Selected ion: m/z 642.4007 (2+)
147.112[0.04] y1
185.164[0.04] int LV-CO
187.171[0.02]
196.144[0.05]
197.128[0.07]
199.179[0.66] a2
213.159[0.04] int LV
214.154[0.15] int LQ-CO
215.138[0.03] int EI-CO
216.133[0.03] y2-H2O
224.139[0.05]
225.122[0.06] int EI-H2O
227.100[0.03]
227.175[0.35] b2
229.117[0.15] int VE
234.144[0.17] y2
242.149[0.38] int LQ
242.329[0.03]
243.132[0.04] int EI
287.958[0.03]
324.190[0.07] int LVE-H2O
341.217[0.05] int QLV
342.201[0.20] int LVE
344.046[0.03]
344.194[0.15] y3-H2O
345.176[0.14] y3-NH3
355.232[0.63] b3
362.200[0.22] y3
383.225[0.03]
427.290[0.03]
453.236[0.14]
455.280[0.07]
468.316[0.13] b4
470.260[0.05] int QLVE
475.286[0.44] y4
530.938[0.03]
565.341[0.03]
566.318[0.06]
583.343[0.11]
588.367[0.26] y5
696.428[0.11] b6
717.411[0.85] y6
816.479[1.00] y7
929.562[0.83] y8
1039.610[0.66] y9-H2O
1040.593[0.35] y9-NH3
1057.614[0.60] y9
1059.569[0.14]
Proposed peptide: LLQLVEILQSK, probability 0.99
Chemical formula: C59H106N14O17
Matched intensity: 90%
Source protein: Unconventional myosin-Ic (MYO1C, O00159)
Residues: 608-618
Neutral mass: 1282.787 Da
Cleavage: one end was not made by the enzyme
Residues whose order the peaks leave open: none

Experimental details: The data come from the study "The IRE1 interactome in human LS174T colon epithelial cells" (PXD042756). Origin (species): Homo sapiens. Sample details: strain: LS174T; material: colon epithelial cell line. For digestion, trypsin was used. The instrument used was Q Exactive. Peaks come from MaxQuant's processed lists, in which most multiply charged fragments are given as 1+.